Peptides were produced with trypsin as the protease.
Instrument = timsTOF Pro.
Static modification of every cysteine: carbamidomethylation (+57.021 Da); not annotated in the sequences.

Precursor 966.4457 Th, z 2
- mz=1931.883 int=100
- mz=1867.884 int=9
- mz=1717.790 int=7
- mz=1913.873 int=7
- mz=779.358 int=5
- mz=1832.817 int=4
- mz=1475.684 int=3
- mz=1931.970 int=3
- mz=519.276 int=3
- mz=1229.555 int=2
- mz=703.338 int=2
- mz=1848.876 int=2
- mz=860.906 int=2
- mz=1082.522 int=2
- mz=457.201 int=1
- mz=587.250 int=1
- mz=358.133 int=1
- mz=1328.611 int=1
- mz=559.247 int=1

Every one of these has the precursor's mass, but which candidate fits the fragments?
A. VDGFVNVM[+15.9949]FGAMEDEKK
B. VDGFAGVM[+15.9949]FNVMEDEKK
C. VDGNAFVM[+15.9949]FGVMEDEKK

Answer: C

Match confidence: firm
Fragment assignments: 358.133 = DGNA internal | 457.201 = b5+ | 519.276 = y4+ | 587.250 = b6-NH3+ | 703.338 = b7+ | 779.358 = y6+ | 1082.522 = y9+ | 1229.555 = y10+ | 1328.611 = y11+ | 1475.684 = y12+ | 1717.790 = y15+ | 1832.817 = y16+ | 1931.883 = prec+